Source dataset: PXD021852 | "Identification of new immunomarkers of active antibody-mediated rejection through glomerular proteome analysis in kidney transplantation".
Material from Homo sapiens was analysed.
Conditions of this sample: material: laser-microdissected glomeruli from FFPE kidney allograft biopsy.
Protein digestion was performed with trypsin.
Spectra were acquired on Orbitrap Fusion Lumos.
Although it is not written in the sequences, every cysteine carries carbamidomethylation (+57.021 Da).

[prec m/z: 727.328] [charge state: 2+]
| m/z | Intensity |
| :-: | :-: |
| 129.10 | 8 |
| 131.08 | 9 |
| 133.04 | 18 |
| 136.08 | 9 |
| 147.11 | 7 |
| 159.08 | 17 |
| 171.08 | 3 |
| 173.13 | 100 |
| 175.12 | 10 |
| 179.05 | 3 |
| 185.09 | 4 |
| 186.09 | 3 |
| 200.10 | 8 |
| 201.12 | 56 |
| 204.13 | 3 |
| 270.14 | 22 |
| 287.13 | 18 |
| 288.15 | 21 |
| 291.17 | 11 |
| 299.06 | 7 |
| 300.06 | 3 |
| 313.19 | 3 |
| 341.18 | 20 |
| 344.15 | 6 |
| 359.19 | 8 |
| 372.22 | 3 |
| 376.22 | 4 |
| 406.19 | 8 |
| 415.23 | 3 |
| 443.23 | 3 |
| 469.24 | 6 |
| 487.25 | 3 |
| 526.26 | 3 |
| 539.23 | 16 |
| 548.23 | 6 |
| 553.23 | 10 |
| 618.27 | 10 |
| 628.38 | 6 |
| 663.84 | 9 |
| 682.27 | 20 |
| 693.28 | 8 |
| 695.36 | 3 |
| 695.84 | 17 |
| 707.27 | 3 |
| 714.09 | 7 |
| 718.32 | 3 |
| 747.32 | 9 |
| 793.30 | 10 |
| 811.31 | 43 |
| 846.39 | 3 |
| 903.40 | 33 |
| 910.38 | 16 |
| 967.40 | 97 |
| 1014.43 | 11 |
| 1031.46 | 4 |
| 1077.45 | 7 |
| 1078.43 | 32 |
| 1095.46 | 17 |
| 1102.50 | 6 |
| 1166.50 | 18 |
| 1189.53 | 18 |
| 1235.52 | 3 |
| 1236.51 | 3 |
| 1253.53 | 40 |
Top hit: SISAQGVEEM[+15.9949]DSGK - near certain, 99%
Modified residues: oxidation on M10 | Elemental formula: C57H96N16O26S | Monoisotopic mass: 1452.6402 Da | Matched intensity: 85% | Bonds covered: 12 of 13 | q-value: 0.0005 | From protein: Ferroxidase HEPHL1 (HEPHL1, Q6MZM0) | Organism: Homo sapiens | Neutral mass: 1452.641 Da | Peptide ends: one end was not made by the enzyme | Residues the ladder does not order: S1-I2
Matched peaks:
mz,ion
173.13,a2
967.40,y9
201.12,b2
811.31,y7
1253.53,y12
903.40,y9-CH4SO
1078.43,y10-NH3
270.14,b3-H2O
288.15,b3
341.18,b4-H2O
682.27,y6
1189.53,y12-CH4SO
287.13,internal SAQ
1166.50,y11
159.08,internal SA
1095.46,y10
539.23,y10-H2O(2+)
910.38,y8
291.17,y3
553.23,y5
618.27,y12-H2O(2+)
793.30,y7-H2O
747.32,y7-CH4SO
131.08,internal SA-CO
359.19,b4
200.10,internal AQ
406.19,y4
129.10,y1-H2O
147.11,y1
1077.45,y10-H2O
1102.50,y11-CH4SO
344.15,internal SAQG
469.24,b5-H2O
548.23,y10(2+)
1031.46,y10-CH4SO
846.39,y8-CH4SO
718.32,parent-H2O(2+)
1236.51,y12-NH3
1235.52,y12-H2O
204.13,y2
487.25,b5
526.26,b6-H2O
186.09,internal QG